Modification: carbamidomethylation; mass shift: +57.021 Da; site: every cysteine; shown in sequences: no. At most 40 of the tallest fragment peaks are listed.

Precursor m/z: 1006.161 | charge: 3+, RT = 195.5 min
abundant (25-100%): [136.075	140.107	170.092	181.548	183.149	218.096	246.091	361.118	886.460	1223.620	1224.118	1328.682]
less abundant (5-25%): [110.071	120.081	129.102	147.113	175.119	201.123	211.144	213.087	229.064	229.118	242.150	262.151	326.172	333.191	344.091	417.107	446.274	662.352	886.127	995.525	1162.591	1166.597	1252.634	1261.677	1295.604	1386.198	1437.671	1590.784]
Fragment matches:
- 110.071: immonium H
- 120.081: immonium F
- 129.102: y1-18
- 147.113: y1
- 218.096: a2
- 229.064: b2-17
- 246.091: b2
- 326.172: internal DPL
- 333.191: y2
- 344.091: b3-17
- 361.118: b3
- 446.274: y3
- 662.352: y5
- 886.127: y23^3+
- 886.460: y23^3+ iso1
- 1166.597: y20^2+
- 1223.620: y21^2+
- 1224.118: y21^2+ iso1
- 1295.604: b12-18
- 1328.682: y23^2+
- 1386.198: y24^2+
- 1590.784: y13
Possible identities:
  NMDPLNDN[Deamidated]IATLLHQSSDKFVSELWK | 55%
  NMDPLN[Deamidated]DNIATLLHQSSDKFVSELWK | 10%
  another sequence or form | 35%
Measured neutral mass: 3015.461 Da

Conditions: Organisms in this study: Escherichia coli and Homo sapiens. The sample: strain: A549; material: cells; treatment: 4% formaldehyde fixation; dose: 1 mM labeling reagent; time: 30 min labeling; medium: Ham's F-12K with 10% FBS. Digested with trypsin. The measurements used Orbitrap Eclipse as the mass spectrometer and HCD for fragmentation.